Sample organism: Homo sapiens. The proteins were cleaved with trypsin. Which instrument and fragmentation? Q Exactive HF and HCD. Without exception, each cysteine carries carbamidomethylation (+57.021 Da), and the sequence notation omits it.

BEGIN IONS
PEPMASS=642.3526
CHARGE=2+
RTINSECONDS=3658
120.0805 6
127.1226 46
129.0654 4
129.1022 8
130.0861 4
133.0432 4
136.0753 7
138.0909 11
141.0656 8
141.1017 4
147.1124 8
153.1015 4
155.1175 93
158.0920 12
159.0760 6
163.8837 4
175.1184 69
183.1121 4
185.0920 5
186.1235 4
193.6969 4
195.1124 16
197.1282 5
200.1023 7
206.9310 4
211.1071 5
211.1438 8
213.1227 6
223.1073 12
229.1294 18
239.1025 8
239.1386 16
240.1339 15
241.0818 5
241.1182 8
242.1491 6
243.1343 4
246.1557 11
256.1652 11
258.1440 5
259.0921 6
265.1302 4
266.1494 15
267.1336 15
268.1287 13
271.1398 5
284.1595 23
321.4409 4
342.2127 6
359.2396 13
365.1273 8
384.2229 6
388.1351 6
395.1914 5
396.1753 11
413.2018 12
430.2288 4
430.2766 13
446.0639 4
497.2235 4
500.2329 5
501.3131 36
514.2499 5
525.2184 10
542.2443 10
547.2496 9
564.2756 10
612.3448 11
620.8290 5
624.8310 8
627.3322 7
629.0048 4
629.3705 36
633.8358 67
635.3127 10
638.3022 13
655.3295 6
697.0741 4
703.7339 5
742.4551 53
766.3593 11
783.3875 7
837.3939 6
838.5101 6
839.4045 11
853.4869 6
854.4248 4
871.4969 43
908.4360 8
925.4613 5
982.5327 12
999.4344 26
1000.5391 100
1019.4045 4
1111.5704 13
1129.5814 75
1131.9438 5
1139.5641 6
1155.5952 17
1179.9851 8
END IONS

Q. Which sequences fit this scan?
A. [Delta:H(2)C(2)]-KEEELQAALAR - fairly high

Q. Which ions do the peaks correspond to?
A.
127.1226: a1
155.1175: b1
158.0920: y1-NH3
175.1184: y1
200.1023: QA internal
229.1294: y2-NH3
241.0818: EE-H2O internal
242.1491: LQ internal
243.1343: EL internal
246.1557: y2
256.1652: a2
259.0921: EE internal
266.1494: b2-H2O
267.1336: b2-NH3
271.1398: QAA internal
284.1595: b2
342.2127: y3-NH3
359.2396: y3
384.2229: LQAA internal
388.1351: EEE internal
395.1914: b3-H2O
396.1753: b3-NH3
413.2018: b3
430.2766: y4
500.2329: EELQ internal
501.3131: y5
514.2499: a4
525.2184: b4-NH3
542.2443: b4
612.3448: y6-NH3
627.3322: a5
629.3705: y6
633.8358: parent-NH3 2+
638.3022: b5-NH3
655.3295: b5
742.4551: y7
766.3593: b6-NH3
783.3875: b6
837.3939: b7-NH3
853.4869: y8-H2O
854.4248: b7
871.4969: y8
908.4360: b8-NH3
925.4613: b8
982.5327: y9-H2O
1000.5391: y9
1111.5704: y10-H2O
1129.5814: y10